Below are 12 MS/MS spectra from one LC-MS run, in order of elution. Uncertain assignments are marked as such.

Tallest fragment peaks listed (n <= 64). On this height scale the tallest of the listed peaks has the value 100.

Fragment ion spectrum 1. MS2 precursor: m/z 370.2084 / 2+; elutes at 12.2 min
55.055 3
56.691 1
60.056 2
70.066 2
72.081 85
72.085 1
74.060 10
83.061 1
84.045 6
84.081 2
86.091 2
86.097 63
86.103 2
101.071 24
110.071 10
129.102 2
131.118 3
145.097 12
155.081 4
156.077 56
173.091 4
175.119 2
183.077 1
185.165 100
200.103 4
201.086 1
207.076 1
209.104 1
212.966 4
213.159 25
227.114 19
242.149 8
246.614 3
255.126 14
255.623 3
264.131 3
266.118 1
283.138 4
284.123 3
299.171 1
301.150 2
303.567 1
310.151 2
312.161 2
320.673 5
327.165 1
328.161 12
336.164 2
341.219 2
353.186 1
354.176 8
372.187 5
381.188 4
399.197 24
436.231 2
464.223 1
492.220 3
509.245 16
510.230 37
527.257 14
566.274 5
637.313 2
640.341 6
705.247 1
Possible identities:
1) VLQATAH (confidence 99%)
Elemental formula: C32H54N10O10
Calculated monoisotopic mass: 738.4024 Da
Error: -0.3 ppm
Protein: N-acetyltaurine hydrolase (PTER, A6QLJ8)
Residues the ladder does not order: none
Explained peaks: 156.08 is y1+ +H | 227.11 is y2+ +A | 328.16 is y3+ +T | 399.20 is y4+ +A | 200.10 is y4++ | 527.26 is y5+ +Q | 264.13 is y5++ | 640.34 is y6+ +L | 320.67 is y6++ | 213.16 is b2+ +VL | 341.22 is b3+ +Q | 209.10 is y2-H2O+ | 310.15 is y3-H2O+ | 381.19 is y4-H2O+ | 509.25 is y5-H2O+ | 510.23 is y5-NH3+ | 255.13 is y5-H2O++ | 312.16 is y6-NH3++ | 185.17 is a2+ | 145.10 is internal AT-CO | 155.08 is internal AT-H2O | 173.09 is internal AT | 242.15 is internal LQ | 283.14 is internal QAT-H2O | 301.15 is internal QAT | 372.19 is internal QATA | 72.08 is imm. V | 74.06 is imm. T | 84.05 is imm. Q-NH3 | 86.10 is imm. L/I | 101.07 is imm. Q | 110.07 is imm. H

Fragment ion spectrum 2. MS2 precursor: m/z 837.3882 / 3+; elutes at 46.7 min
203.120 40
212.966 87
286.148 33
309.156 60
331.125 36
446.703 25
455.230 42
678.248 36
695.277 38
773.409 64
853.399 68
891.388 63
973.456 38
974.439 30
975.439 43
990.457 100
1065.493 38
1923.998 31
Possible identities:
1) QQHEGDPVVPASAQPDPPNPVQDS with an M+1 precursor (confidence 55%)
2) QQHEGDPVVPASAQ[Deamidated]PDPPNPVQDS (confidence 5%)
The 1 Da shift has two readings: isotope or deamidation.
Explained peaks (first sequence): 853.40 is y8+ | 695.28 is b6+ | 891.39 is b8+ +PV | 990.46 is b9+ +V | 331.13 is y3-H2O+ | 678.25 is b6-NH3+ | 974.44 is b19-NH3++ | 309.16 is internal PPN

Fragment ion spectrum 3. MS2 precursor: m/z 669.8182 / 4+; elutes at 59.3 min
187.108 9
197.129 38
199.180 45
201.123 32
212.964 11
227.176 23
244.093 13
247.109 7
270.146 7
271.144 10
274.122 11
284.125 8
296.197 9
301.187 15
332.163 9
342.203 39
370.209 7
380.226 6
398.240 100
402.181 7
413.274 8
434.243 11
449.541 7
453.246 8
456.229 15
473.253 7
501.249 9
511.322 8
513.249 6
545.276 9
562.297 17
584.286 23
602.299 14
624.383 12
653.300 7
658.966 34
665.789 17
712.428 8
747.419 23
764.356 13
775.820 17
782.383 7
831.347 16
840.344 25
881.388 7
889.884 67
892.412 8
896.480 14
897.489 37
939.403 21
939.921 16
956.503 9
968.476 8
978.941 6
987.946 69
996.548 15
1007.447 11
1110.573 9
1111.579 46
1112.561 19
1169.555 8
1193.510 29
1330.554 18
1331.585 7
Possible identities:
1) SIMAAAGVPVVEGYHGEDQSDQC[Propionamide]LK with an M+1 precursor (confidence 99%)
Elemental formula: C113H179N31O40S2
Calculated monoisotopic mass: 2674.2367 Da
Protein: Methylcrotonoyl-CoA carboxylase subunit alpha, mitochondrial (MCCC1, E1BGC1)
Residues the ladder does not order: S1-I2, G13-Y14, G16-E17, S20-D21, C23-K25
Explained peaks: 434.24 is y3+ +C[Propionamide]LK | 562.30 is y4+ +Q | 764.36 is y6+ +SD | 892.41 is y7+ +Q | 1007.45 is y8+ +D | 1193.51 is y10+ +GE | 1330.55 is y11+ +H | 665.79 is y11++ | 775.82 is y13++ +GY | 840.34 is y14++ +E | 889.88 is y15++ +V | 939.40 is y16++ +V | 987.95 is y17++ +P | 658.97 is y17+++ | 201.12 is b2+ +SI | 332.16 is b3+ +M | 545.28 is b6+ +AAA | 602.30 is b7+ +G | 897.49 is b10+ +VPV | 996.55 is b11+ +V | 831.35 is y14-H2O++ | 881.39 is y15-NH3++ | 978.94 is y17-H2O++ | 456.23 is b5-H2O+ | 584.29 is b7-H2O+ | 197.13 is internal VP | 244.09 is internal DQ | 274.12 is internal MAA | 296.20 is internal VPV

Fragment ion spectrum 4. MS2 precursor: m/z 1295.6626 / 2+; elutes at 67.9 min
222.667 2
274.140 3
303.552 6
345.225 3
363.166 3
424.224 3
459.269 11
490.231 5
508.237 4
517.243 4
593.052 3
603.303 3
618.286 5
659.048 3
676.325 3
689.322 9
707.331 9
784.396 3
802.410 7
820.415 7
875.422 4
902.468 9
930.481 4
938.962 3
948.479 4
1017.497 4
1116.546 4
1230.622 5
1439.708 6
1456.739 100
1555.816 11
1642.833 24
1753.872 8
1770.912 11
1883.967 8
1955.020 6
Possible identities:
1) TATYAQALQSVPETQVSQLDNGLR (confidence 99%)
Elemental formula: C110H180N32O40
Calculated monoisotopic mass: 2589.3035 Da
Error: +2.8 ppm
Protein: Cytochrome b-c1 complex subunit 1, mitochondrial (UQCRC1, P31800)
Residues the ladder does not order: T1-T3, Y4-A5, P12-E13, T14-V16, S17-D20, G22-R24
Explained peaks: 345.23 is y3+ +GLR | 459.27 is y4+ +N | 902.47 is y8+ | 1230.62 is y11+ +TQV | 1456.74 is y13+ +PE | 1555.82 is y14+ +V | 1642.83 is y15+ +S | 1770.91 is y16+ +Q | 1883.97 is y17+ +L | 1955.02 is y18+ +A | 274.14 is b3+ +TAT | 508.24 is b5+ +YA | 707.33 is b7+ +QA | 820.42 is b8+ +L | 948.48 is b9+ +Q | 1439.71 is y13-NH3+ | 1753.87 is y16-NH3+ | 490.23 is b5-H2O+ | 618.29 is b6-H2O+ | 689.32 is b7-H2O+ | 802.41 is b8-H2O+ | 930.48 is b9-H2O+ | 1017.50 is b10-H2O+ | 363.17 is internal YAQ

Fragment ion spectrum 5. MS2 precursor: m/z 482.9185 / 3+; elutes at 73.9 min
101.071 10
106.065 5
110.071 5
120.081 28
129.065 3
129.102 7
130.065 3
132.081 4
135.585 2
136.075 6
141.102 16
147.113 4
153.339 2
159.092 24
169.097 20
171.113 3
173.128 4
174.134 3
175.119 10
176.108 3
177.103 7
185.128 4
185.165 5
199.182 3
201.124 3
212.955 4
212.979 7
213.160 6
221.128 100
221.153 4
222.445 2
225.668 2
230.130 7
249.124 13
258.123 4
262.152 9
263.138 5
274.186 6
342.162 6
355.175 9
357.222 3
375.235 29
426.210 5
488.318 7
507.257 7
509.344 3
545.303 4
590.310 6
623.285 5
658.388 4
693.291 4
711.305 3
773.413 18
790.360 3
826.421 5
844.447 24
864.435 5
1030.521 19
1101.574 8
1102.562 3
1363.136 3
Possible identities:
1) TFPAWADT[Dehydrated]SILSR (confidence 55%)
2) TFPAWADTS[Dehydrated]ILSR (confidence 25%)
3) TFPAWAD[Dehydrated]TSILSR (confidence 5%)
Same sequence; the site is what is uncertain.
Protein: Methylmalonate-semialdehyde/malonate-semialdehyde dehydrogenase [acylating], mitochondrial (ALDH6A1, Q07536)
Explained peaks (first sequence): 175.12 is y1+ +R | 262.15 is y2+ +S | 375.24 is y3+ +L | 488.32 is y4+ +I | 658.39 is y6+ +T[Dehydrated]S | 773.41 is y7+ +D | 844.45 is y8+ +A | 1030.52 is y9+ +W | 1101.57 is y10+ +A | 249.12 is b2+ +TF | 357.22 is y3-H2O+ | 507.26 is y9-NH3++ | 221.13 is a2+ | 141.10 is internal PA-CO | 169.10 is internal PA | 173.13 is internal SI-CO | 201.12 is internal SI | 230.13 is internal AW-CO | 258.12 is internal AW | 355.18 is internal PAW | 426.21 is internal PAWA | 120.08 is imm. F | 159.09 is imm. W

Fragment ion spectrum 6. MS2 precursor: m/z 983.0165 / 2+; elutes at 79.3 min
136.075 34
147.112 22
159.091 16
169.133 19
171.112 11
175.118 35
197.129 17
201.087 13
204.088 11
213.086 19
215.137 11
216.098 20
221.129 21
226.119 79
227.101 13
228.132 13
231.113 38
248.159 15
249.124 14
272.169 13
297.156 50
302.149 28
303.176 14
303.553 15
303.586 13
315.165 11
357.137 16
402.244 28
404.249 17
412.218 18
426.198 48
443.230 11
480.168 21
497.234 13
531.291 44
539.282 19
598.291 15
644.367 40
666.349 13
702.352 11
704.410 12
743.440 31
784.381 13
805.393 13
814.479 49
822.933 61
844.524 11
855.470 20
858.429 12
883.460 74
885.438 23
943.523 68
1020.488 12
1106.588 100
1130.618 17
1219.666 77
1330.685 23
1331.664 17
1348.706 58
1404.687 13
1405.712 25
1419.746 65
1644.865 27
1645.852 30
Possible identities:
1) FTAPQAELYEAVLEVQR with an M+1 precursor (confidence 99%)
Elemental formula: C89H138N22O28
Calculated monoisotopic mass: 1963.0051 Da
Protein: Xaa-Pro aminopeptidase 3 (XPNPEP3, A0AAA9SIA3)
Residues the ladder does not order: F1-T2, P4-Q5
Explained peaks: 175.12 is y1+ +R | 303.18 is y2+ +Q | 402.24 is y3+ +V | 531.29 is y4+ +E | 644.37 is y5+ +L | 743.44 is y6+ +V | 814.48 is y7+ +A | 943.52 is y8+ +E | 1106.59 is y9+ +Y | 1219.67 is y10+ +L | 1348.71 is y11+ +E | 1419.75 is y12+ +A | 1644.87 is y14+ +PQ | 822.93 is y14++ | 249.12 is b2+ +FT | 858.43 is b8+ | 1330.69 is y11-H2O+ | 1331.66 is y11-NH3+ | 666.35 is y11-NH3++ | 231.11 is b2-H2O+ | 302.15 is b3-H2O+ | 598.29 is b6-H2O+ | 221.13 is a2+ | 171.11 is internal AV | 201.09 is internal AE | 226.12 is internal PQ | 297.16 is internal APQ | 426.20 is internal PQAE | 539.28 is internal PQAEL | 136.08 is imm. Y

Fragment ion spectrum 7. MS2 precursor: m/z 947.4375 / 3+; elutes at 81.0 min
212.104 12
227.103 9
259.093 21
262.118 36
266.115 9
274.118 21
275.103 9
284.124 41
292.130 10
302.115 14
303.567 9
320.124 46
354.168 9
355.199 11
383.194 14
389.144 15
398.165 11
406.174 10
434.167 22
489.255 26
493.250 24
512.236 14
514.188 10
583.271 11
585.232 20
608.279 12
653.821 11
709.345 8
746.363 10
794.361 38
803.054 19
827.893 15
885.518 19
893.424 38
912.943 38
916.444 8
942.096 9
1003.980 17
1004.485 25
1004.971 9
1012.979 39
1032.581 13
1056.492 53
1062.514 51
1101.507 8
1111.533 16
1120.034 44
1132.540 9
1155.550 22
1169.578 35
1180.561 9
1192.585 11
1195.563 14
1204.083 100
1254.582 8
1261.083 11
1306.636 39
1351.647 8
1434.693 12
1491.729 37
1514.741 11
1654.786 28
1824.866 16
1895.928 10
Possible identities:
1) DGFNPADVEAGLYGQHLYVWDW[Trp->Kynurenin]QR (confidence 80%)
Explained peaks: 493.25 is y3+ +W[Trp->Kynurenin]QR | 608.28 is y4+ +D | 794.36 is y5+ +W | 893.42 is y6+ +V | 1056.49 is y7+ +Y | 1169.58 is y8+ +L | 1306.64 is y9+ +H | 653.82 is y9++ | 1434.69 is y10+ +Q | 1491.73 is y11+ +G | 746.36 is y11++ | 1654.79 is y12+ +Y | 827.89 is y12++ | 1824.87 is y14+ +GL | 912.94 is y14++ | 1895.93 is y15+ +A | 1012.98 is y16++ +E | 1062.51 is y17++ +V | 1120.03 is y18++ +D | 1155.55 is y19++ +A | 1204.08 is y20++ +P | 1261.08 is y21++ +N | 320.12 is b3+ +DGF | 434.17 is b4+ +N | 709.35 is y10-NH3++ | 1003.98 is y16-H2O++ | 1004.49 is y16-NH3++ | 1111.53 is y18-NH3++ | 1195.56 is y20-NH3++ | 302.12 is b3-H2O+ | 514.19 is b5-NH3+ | 585.23 is b6-NH3+ | 292.13 is a3+ | 406.17 is a4+ | 212.10 is internal NP | 262.12 is internal FN | 284.12 is internal PAD | 383.19 is internal PADV | 398.17 is internal NPAD | 512.24 is internal PADVE | 583.27 is internal PADVEA

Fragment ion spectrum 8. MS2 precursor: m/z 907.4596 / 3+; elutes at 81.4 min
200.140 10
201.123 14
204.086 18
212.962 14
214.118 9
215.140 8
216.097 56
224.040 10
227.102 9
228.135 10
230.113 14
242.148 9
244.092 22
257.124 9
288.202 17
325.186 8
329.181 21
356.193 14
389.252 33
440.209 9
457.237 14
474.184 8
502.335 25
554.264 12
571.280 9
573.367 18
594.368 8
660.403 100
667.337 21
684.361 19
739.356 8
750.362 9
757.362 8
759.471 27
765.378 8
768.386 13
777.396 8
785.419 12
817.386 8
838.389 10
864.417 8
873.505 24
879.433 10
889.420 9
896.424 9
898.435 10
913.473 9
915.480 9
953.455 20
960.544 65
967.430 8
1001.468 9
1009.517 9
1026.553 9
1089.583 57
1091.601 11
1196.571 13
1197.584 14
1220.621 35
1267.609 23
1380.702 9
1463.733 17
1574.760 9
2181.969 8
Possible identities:
1) TNIQNLTQLTENEMESNVSALTLR with an M+1 precursor (confidence 99%)
Elemental formula: C112H191N33O43S
Calculated monoisotopic mass: 2718.3494 Da
Protein: A-kinase anchoring protein 9 (AKAP9, A0A3Q1MK49)
Residues the ladder does not order: T1-N2, T10-E11, N12-E13, L23-R24
Explained peaks: 288.20 is y2+ +LR | 389.25 is y3+ +T | 502.34 is y4+ +L | 573.37 is y5+ +A | 660.40 is y6+ +S | 759.47 is y7+ +V | 873.51 is y8+ +N | 960.54 is y9+ +S | 1089.58 is y10+ +E | 1220.62 is y11+ +M | 1463.73 is y13+ +NE | 216.10 is b2+ +TN | 329.18 is b3+ +I | 457.24 is b4+ +Q | 571.28 is b5+ +N | 684.36 is b6+ +L | 785.42 is b7+ +T | 913.47 is b8+ +Q | 1026.55 is b9+ +L | 1574.76 is y14-H2O+ | 838.39 is y15-H2O++ | 440.21 is b4-NH3+ | 554.26 is b5-NH3+ | 667.34 is b6-NH3+ | 768.39 is b7-NH3+ | 1009.52 is b9-NH3+ | 200.14 is internal NI-CO | 214.12 is internal NV | 215.14 is internal LT | 228.14 is internal NI | 230.11 is internal TQ | 242.15 is internal IQ | 244.09 is internal EN | 356.19 is internal NIQ | 474.18 is internal TENE

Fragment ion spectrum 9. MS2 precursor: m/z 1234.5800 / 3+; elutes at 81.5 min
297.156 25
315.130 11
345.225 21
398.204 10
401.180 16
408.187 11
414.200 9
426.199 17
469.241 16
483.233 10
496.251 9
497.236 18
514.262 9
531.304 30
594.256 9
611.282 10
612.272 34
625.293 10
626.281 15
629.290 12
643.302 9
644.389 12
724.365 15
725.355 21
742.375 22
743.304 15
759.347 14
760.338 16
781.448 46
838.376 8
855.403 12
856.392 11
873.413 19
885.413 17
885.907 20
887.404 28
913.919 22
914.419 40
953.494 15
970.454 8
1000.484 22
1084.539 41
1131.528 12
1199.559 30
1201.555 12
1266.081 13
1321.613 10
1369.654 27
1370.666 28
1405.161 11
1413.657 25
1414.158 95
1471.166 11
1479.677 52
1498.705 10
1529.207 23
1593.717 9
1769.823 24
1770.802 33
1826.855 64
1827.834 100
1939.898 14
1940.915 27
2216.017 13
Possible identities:
1) IGGTNAEVMPAQWEFQ[Deamidated]IGPC[Propionamide]EGIDMGDHLWVAR with an M+2 precursor (confidence 90%)
Elemental formula: C163H243N43O50S3
Calculated monoisotopic mass: 3698.6956 Da
Protein: Glutamine synthetase (GLUL, P15103)
Residues the ladder does not order: I1-A6, A11-Q12, W13-E14, F15-Q16, P19-C20, G22-I23, G26-D27, V31-R33
Explained peaks: 345.23 is y3+ +VAR | 531.30 is y4+ +W | 644.39 is y5+ +L | 781.45 is y6+ +H | 953.49 is y8+ +GD | 1084.54 is y9+ +M | 1199.56 is y10+ +D | 1369.65 is y12+ +GI | 1498.71 is y13+ +E | 1769.82 is y15+ +PC[Propionamide] | 885.41 is y15++ | 1826.86 is y16+ +G | 913.92 is y16++ | 1939.90 is y17+ +I | 2216.02 is y19+ +FQ[Deamidated] | 1266.08 is y21++ +WE | 1414.16 is y24++ +PAQ | 1479.68 is y25++ +M | 1529.21 is y26++ +V | 1593.72 is y27++ +E | 514.26 is b6+ | 643.30 is b7+ +E | 742.38 is b8+ +V | 873.41 is b9+ +M | 970.45 is b10+ +P | 1321.61 is y22-NH3++ | 1405.16 is y24-H2O++ | 1471.17 is y25-NH3++ | 426.20 is b5-NH3+ | 496.25 is b6-H2O+ | 497.24 is b6-NH3+ | 625.29 is b7-H2O+ | 626.28 is b7-NH3+ | 724.37 is b8-H2O+ | 725.36 is b8-NH3+ | 855.40 is b9-H2O+ | 856.39 is b9-NH3+ | 297.16 is internal PAQ | 315.13 is internal NAE | 414.20 is internal NAEV | 483.23 is internal PAQW | 759.35 is internal PAQWEF | 885.91 is y15++ M+1 | 914.42 is y16++ M+1 | 1370.67 is y12+ M+1 | 1940.92 is y17+ M+1

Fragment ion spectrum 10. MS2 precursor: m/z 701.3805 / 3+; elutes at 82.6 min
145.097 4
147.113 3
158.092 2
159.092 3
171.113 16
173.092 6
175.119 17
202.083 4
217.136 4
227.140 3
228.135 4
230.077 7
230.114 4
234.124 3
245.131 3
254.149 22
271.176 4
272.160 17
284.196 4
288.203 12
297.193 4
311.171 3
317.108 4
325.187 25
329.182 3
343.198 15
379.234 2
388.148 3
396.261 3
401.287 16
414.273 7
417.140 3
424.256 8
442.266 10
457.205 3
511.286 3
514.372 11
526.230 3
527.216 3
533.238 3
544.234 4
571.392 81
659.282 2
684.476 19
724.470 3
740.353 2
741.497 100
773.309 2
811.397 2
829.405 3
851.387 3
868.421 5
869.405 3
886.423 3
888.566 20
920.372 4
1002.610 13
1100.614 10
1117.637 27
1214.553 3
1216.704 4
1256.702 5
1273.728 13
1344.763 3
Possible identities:
1) GLTAVSN[Deamidated]NAGVDNFGLGLLLR (confidence 50%)
2) GLTAVSNN[Deamidated]AGVDNFGLGLLLR (confidence 45%)
Same sequence; the site is what is uncertain.
Protein: Succinyl-CoA:3-ketoacid-coenzyme A transferase (OXCT1, A0A3Q1LIX4)
Explained peaks (first sequence): 175.12 is y1+ +R | 288.20 is y2+ +L | 401.29 is y3+ +L | 514.37 is y4+ +L | 571.39 is y5+ +G | 684.48 is y6+ +L | 741.50 is y7+ +G | 888.57 is y8+ +F | 1002.61 is y9+ +N | 1117.64 is y10+ +D | 1216.70 is y11+ +V | 1273.73 is y12+ +G | 1344.76 is y13+ +A | 171.11 is b2+ +GL | 272.16 is b3+ +T | 343.20 is b4+ +A | 442.27 is b5+ +V | 829.41 is b9+ | 886.42 is b10+ +G | 158.09 is y1-NH3+ | 271.18 is y2-NH3+ | 724.47 is y7-NH3+ | 1100.61 is y10-NH3+ | 1256.70 is y12-NH3+ | 254.15 is b3-H2O+ | 325.19 is b4-H2O+ | 424.26 is b5-H2O+ | 511.29 is b6-H2O+ | 740.35 is b8-H2O+ | 811.40 is b9-H2O+ | 868.42 is b10-H2O+ | 869.41 is b10-NH3+ | 414.27 is a5+ | 145.10 is internal TA-CO | 173.09 is internal TA | 202.08 is internal N[Deamidated]N-CO | 228.14 is internal AGV | 230.08 is internal N[Deamidated]N | 284.20 is internal LGL | 317.11 is internal SN[Deamidated]N | 388.15 is internal SN[Deamidated]NA

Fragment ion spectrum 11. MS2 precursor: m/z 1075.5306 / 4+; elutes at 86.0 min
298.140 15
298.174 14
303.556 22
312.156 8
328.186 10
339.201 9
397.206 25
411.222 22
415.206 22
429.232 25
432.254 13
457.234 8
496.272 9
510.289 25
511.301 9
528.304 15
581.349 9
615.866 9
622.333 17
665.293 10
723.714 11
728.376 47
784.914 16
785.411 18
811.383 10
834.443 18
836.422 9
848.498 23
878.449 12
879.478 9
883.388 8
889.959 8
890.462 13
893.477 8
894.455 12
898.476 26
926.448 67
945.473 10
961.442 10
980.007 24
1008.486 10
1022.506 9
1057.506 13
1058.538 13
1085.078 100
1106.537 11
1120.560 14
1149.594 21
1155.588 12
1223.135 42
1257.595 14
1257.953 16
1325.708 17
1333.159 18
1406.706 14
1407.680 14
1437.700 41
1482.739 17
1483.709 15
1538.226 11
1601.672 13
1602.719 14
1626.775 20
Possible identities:
1) VIDTVPLGEVAEDM[Oxidation]FGYFEPLYQVIPDMPRPPETFLR with an M+2 precursor (confidence 85%)
Elemental formula: C199H298N44O58S2
Calculated monoisotopic mass: 4296.1163 Da
Protein: Acyl-CoA-binding domain-containing protein 4 (ACBD4, Q2KHT9)
Residues the ladder does not order: V1-D3, P6-M14, G16-Y17, P20-L21, P26-D27, M28-R37
Explained peaks: 622.33 is y10++ | 728.38 is y12++ +PD | 784.91 is y13++ +I | 834.44 is y14++ +V | 898.48 is y15++ +Q | 980.01 is y16++ +Y | 1085.08 is y18++ +PL | 723.71 is y18+++ | 1149.59 is y19++ +E | 1223.14 is y20++ +F | 1333.16 is y22++ +GY | 1406.71 is y23++ +F | 328.19 is b3+ +VID | 429.23 is b4+ +T | 528.30 is b5+ +V | 889.96 is y15-NH3++ | 411.22 is b4-H2O+ | 510.29 is b5-H2O+ | 298.17 is internal TVP | 397.21 is internal PLGE | 496.27 is internal PLGEV | 785.41 is y13++ M+1 | 890.46 is y15-NH3++ M+1

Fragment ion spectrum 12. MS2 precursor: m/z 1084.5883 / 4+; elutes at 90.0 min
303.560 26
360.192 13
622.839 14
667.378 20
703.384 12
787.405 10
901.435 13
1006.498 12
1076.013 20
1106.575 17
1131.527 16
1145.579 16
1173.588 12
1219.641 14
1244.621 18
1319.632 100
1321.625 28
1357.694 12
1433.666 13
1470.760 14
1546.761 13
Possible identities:
1) ITYIGEISTQILVLPYVGQELNMVILLPSESTDLNTVEK with an M+2 precursor (confidence 55%)
Explained peaks: 1006.50 is y9+ | 1319.63 is y12+ +PSE | 1106.58 is b10+ | 1219.64 is b11+ +I | 360.19 is b3-H2O+

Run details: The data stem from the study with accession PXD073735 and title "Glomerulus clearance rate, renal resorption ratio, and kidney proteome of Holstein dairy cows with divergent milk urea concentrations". The sample derives from Bos taurus. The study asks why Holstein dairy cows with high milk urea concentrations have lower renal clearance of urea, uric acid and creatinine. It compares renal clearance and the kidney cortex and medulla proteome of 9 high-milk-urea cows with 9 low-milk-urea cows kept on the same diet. Sample details: strain: German Holstein; material: kidney cortex and medulla; medium: total mixed ration, 15% crude protein. For digestion, trypsin was used. Spectra from Q Exactive HF.